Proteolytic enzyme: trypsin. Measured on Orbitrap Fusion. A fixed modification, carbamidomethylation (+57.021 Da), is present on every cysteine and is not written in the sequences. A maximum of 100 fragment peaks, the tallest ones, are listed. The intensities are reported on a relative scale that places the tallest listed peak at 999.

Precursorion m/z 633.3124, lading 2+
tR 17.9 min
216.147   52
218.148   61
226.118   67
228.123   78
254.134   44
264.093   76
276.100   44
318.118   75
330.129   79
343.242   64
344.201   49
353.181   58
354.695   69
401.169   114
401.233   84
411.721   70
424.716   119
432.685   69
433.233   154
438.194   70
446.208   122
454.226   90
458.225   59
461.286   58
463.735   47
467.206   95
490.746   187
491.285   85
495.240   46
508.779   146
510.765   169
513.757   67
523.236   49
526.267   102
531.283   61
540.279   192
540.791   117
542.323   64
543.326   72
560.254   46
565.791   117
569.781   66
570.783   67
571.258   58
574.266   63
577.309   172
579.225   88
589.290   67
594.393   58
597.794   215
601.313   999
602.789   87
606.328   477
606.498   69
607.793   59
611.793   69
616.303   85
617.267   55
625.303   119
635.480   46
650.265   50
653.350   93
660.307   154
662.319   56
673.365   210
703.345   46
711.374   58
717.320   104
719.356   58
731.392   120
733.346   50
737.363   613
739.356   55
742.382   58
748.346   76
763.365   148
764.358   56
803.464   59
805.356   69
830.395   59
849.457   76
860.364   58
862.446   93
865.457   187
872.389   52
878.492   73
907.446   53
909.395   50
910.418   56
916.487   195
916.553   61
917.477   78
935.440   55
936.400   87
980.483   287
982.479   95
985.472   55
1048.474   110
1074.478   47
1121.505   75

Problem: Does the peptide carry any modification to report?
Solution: Yes, the peptide is modified: oxidation on M8.

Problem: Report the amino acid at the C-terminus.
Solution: That is lysine (K).

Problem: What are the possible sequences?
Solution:
  ADVDKMGM(+15.99)ALAK, firm

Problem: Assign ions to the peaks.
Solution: y2+ (218.148), internal GM(+15.99)A (276.100), internal DVD (330.129), b4+ (401.169), y8-CH4SO++ (401.233), y8-NH3++ (424.716), b8++ (432.685), y8++ (433.233), internal DVDK (458.225), y9++ (490.746), y10++ (540.279), y6-CH4SO+ (542.323), b11++ (560.254), y11-CH4SO++ (565.791), y6-NH3+ (589.290), y11++ (597.794), precursor-CH4SO++ (601.313), y6+ (606.328), b6+ (660.307), y7-CH4SO+ (673.365), b7+ (717.320), y7+ (737.363), y8+ (865.457), y9-CH4SO+ (916.487), y9+ (980.483), b10+ (1048.474)

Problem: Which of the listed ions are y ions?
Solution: y2, y6, y7, y8, y9, y10 and y11.

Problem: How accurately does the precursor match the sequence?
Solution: The calculated m/z comes out at 633.3150, for an error of -4.2 ppm.